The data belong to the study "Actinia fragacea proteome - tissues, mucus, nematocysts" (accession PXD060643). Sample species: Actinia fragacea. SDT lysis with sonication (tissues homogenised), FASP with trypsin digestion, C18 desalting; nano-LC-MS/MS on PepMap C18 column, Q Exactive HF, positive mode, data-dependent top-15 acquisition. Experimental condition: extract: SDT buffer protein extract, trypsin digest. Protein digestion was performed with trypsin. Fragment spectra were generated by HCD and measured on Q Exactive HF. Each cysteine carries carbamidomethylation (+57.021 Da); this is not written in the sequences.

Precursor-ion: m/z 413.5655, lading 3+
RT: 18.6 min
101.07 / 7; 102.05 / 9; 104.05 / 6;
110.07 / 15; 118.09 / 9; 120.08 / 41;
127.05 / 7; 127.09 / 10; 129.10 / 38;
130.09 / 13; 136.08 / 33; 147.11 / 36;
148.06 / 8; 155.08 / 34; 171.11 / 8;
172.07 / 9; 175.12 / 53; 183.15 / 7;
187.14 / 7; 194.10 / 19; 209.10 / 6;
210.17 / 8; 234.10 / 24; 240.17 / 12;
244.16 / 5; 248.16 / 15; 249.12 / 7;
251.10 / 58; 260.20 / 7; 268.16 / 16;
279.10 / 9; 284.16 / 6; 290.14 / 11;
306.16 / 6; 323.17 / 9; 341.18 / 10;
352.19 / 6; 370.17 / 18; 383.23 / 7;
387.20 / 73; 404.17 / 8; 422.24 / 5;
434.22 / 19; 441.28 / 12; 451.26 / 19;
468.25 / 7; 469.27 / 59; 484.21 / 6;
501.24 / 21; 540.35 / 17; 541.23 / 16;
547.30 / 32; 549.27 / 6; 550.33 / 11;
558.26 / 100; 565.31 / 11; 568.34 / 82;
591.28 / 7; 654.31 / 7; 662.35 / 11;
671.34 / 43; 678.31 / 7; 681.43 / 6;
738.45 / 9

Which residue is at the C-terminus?
It is arginine (R).

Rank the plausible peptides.
KGPSVVLGNPDR, confident, 99%

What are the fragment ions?
127.09 = internal GP-CO, 155.08 = internal GP, 171.11 = internal LG, 172.07 = internal GN, 175.12 = y1, 194.10 = y3²⁺, 284.16 = internal PSV, 290.14 = y2, 341.18 = internal GPSV, 352.19 = b4-H2O, 370.17 = y3-NH3, 383.23 = internal PSVV, 387.20 = y3, 441.28 = a5, 451.26 = b5-H2O, 469.27 = b5, 484.21 = y4-NH3, 501.24 = y4, 540.35 = a6, 541.23 = y5-NH3, 550.33 = b6-H2O, 558.26 = y5, 568.34 = b6, 654.31 = y6-NH3, 671.34 = y6, 681.43 = b7, 738.45 = b8

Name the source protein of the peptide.
Metalloendopeptidase (LOC116305174, A0A6P8IUE1, Actinia tenebrosa), residues 241 to 252.

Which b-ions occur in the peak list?
b5, b6, b7 and b8.